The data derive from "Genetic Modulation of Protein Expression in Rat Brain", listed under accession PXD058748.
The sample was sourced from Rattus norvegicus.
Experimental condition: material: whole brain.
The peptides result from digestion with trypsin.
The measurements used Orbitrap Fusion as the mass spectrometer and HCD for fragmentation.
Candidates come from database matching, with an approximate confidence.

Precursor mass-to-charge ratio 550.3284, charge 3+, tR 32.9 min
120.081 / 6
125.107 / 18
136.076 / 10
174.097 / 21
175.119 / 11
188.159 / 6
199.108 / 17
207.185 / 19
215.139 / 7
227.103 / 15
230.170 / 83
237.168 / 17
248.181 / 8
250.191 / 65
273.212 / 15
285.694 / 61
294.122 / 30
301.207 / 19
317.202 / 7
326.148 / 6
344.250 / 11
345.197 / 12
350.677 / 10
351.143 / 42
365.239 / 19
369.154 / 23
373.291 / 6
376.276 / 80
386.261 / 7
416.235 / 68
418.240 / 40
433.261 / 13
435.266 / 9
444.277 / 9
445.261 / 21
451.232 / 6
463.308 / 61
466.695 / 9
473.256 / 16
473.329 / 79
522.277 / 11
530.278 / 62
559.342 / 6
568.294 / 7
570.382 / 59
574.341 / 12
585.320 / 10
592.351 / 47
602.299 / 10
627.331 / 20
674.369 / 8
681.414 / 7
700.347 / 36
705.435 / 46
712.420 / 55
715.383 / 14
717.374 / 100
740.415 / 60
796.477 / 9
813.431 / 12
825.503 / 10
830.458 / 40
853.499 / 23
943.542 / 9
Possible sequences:
* [TMT6plex]-DQGPILPEPPK[TMT6plex] - 99%
Mods: a TMT 6/10/11-plex tag on the N-terminus and a TMT 6/10/11-plex tag on K11; Error: +1.9 ppm; Matched intensity: 41%; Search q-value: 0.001; Protein match: Microtubule-associated protein 6 (Map6, Q63560); Protein positions: 864-874; Residues the ladder does not order: P7-E8
Annotated peaks: 230.17: cleaved tag, 237.17: y_2^2, 285.69: y_3^2, 317.20: a_1, 345.20: b_1, 376.28: y_1, 445.26: a_2, 473.26: b_2, 473.33: y_2, 530.28: b_3, 570.38: y_3, 627.33: b_4, 681.41: y_4-H2O, 712.42: a_5, 740.42: b_5, 796.48: y_5, 825.50: a_6, 853.50: b_6